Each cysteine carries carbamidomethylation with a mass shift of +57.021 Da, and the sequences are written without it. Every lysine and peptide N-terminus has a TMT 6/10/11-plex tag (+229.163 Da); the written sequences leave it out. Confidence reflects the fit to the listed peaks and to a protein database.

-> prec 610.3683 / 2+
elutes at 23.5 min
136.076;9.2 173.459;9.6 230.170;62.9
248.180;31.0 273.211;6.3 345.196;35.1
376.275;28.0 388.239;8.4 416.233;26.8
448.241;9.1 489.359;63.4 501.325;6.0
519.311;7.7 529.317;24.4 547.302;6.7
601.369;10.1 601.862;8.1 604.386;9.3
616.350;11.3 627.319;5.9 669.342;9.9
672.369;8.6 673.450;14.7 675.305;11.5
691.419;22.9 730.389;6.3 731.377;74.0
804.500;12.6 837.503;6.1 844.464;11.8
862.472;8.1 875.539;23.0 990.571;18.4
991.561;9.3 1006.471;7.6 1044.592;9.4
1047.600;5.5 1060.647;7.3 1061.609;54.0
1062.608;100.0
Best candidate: DALSDLK - very strong, 99%
Molecular formula: C48[13C]8H96N10[15N]2O17
Calculated mass: 1218.7225 Da
Explained intensity: 54%
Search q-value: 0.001
Peaks accounted for:
* 230.170 = whole tag
* 345.196 = b1
* 376.275 = y1
* 388.239 = a2
* 416.233 = b2
* 489.359 = y2
* 501.325 = a3
* 529.317 = b3
* 601.369 = precursor-H2O(2+)
* 604.386 = y3
* 616.350 = b4
* 691.419 = y4
* 731.377 = b5
* 804.500 = y5
* 844.464 = b6
* 875.539 = y6

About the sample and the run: Taxon: Arabidopsis thaliana. Recorded for this sample: material: seedling. The peptides result from digestion with trypsin. How were the spectra acquired? On Q Exactive, using HCD.